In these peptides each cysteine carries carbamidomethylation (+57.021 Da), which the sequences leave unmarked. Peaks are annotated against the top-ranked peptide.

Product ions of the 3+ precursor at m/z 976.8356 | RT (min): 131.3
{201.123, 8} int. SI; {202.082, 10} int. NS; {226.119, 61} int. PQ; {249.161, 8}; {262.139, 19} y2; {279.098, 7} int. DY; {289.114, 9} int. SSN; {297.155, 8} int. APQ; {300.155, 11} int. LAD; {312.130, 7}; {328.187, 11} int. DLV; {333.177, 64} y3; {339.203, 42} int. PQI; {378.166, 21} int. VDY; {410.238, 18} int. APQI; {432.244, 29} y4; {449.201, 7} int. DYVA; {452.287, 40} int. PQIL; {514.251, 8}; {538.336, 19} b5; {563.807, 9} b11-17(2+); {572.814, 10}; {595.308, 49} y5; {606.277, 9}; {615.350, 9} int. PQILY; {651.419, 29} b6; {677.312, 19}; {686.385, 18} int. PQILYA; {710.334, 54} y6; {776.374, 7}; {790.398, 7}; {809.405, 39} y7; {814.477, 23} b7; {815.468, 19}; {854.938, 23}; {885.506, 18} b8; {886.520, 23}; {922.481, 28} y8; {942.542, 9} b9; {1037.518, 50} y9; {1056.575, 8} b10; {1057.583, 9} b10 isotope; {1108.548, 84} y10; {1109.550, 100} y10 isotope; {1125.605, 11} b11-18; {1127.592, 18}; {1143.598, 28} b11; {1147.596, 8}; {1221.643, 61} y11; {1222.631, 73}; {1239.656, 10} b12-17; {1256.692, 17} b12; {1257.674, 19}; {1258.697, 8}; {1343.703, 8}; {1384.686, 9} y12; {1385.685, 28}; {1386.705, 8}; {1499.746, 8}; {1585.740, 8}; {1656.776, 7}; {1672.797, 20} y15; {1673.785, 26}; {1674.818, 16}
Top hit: KAPQILYAGNSISSNYLADLVDYVADK (0.99)
Modified residues: none | Chemical formula: C132H206N32O43 | Calculated monoisotopic mass: 2927.4917 Da | Explained intensity: 74% | Bond coverage: 19 of 26 | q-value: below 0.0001 | Source protein: Glucose-6-phosphate isomerase (pgi, Q9X670) | Organism: Streptococcus mutans | Precursor neutral mass: 2927.485 Da | Order taken from the database: K1-I5, S13-N15, D26-K27

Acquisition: Sample: Streptococcus mutans serotype C. Digest: trypsin. Analysis was carried out on Q Exactive HF.